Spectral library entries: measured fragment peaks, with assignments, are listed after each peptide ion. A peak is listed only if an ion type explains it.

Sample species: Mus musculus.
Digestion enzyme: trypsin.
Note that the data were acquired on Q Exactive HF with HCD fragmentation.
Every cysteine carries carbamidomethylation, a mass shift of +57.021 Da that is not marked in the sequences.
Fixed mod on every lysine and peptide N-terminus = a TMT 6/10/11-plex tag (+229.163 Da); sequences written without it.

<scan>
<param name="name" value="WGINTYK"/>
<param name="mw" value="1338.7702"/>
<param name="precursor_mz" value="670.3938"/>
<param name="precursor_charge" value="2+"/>
<mz_array>136.076 159.092 230.170 376.275 386.203 388.254 416.249 434.261 473.271 539.339 558.361 586.355 640.387 700.399 754.430 773.451 801.448 924.537</mz_array>
<intensity_array>0.04 0.04 1.00 0.18 0.01 0.06 0.08 0.10 0.14 0.09 0.05 0.07 0.06 0.09 0.08 0.03 0.01 0.08</intensity_array>
<label>"imm(Y)" "imm(W)" "intact tag" "y1" "int GINT" "a1" "b1" "y5(2+)" "b2" "y2" "a3" "b3" "y3" "b4" "y4" "a5" "b5" "y6"</label>
</scan>
Est. probability: 0.99

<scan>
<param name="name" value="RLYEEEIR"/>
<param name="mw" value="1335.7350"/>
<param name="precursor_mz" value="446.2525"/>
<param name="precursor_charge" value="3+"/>
<mz_array>136.076 158.092 175.119 193.639 230.170 231.098 241.082 259.092 265.119 271.177 288.203 293.113 331.713 386.271 388.135 396.235 399.235 417.246 460.756 482.329 525.277 528.279 546.288 645.392 657.320 675.331 774.435 791.463 838.395 920.503 951.480</mz_array>
<intensity_array>1.00 0.25 0.75 0.12 0.10 0.04 0.13 0.13 0.04 0.13 0.65 0.05 0.03 0.03 0.03 0.07 0.05 0.18 0.13 0.41 0.06 0.07 0.24 0.17 0.11 0.17 0.07 0.05 0.08 0.06 0.07</intensity_array>
<label>"imm(Y)" "y1-NH3" "y1" "b1(2+)" "intact tag" "int EE-CO" "int EE-H2O" "int EE" "int YE-CO" "y2-NH3" "y2" "int YE" "b3(2+)" "b1" "int EEE" "b4(2+)" "y3-H2O" "y3" "b5(2+)" "b2-NH3" "b6(2+)" "y4-H2O" "y4" "b3-NH3" "y5-H2O" "y5" "b4-NH3" "b4" "y6" "b5" "y7"</label>
</scan>
Est. probability: 0.99

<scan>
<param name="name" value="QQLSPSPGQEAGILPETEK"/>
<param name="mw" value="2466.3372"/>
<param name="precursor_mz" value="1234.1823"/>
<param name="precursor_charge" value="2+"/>
<mz_array>227.103 230.170 242.150 283.140 330.234 358.228 376.276 412.182 458.293 483.219 486.288 505.319 540.243 571.376 596.265 599.372 606.367 658.408 668.394 686.404 783.457 814.448 832.462 842.495 870.489 945.548 1041.595 1115.647 1409.722</mz_array>
<intensity_array>0.04 0.97 0.03 0.07 0.24 0.58 0.42 0.08 0.19 0.06 0.94 0.15 0.04 0.35 0.03 0.51 0.23 0.06 0.06 0.56 0.04 0.06 1.00 0.13 0.24 0.31 0.04 0.07 0.05</intensity_array>
<label>"int PE" "intact tag" "int QL" "int PGQ" "a1" "b1" "y1" "int PGQE" "a2" "int PGQEA" "b2" "y2" "int PGQEAG" "a3" "int PSPGQE" "b3" "y3" "a4" "b4-H2O" "b4" "b5" "y5-H2O" "y5" "a6" "b6" "y6" "y7-NH3" "y8" "b12"</label>
</scan>
Est. probability: 0.99

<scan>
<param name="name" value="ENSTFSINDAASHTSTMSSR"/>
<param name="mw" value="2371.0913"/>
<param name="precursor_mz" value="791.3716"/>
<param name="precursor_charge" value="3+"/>
<mz_array>120.081 175.119 230.170 349.184 359.213 473.258 560.288 643.325 661.337 668.303 769.350 808.404 877.425 895.434 906.408 993.439 1237.583</mz_array>
<intensity_array>0.34 0.19 1.00 0.10 0.09 0.09 0.11 0.19 0.32 0.17 0.35 0.38 0.41 0.35 0.18 0.10 0.12</intensity_array>
<label>"imm(F)" "y1" "intact tag" "y3" "b1" "b2" "b3" "b4-H2O" "b4" "y6" "y7" "b5" "b6-H2O" "b6" "y8" "y9" "b9"</label>
</scan>
Est. probability: 0.99

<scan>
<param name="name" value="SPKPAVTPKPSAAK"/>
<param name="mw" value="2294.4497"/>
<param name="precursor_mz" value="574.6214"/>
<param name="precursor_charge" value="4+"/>
<mz_array>230.171 289.208 317.202 376.275 386.260 447.313 470.306 518.350 519.839 561.358 570.364 578.877 605.384 702.435 1156.747</mz_array>
<intensity_array>1.00 0.09 0.18 0.15 0.26 0.12 0.03 0.03 0.03 0.03 0.07 0.07 0.08 0.35 0.03</intensity_array>
<label>"intact tag" "a1" "b1" "y1" "b3(2+)" "y2" "b5(2+)" "y3" "b6(2+)" "b7-H2O(2+)" "b7(2+)" "y7(2+)" "y4" "y5" "y7"</label>
</scan>
Est. probability: 0.99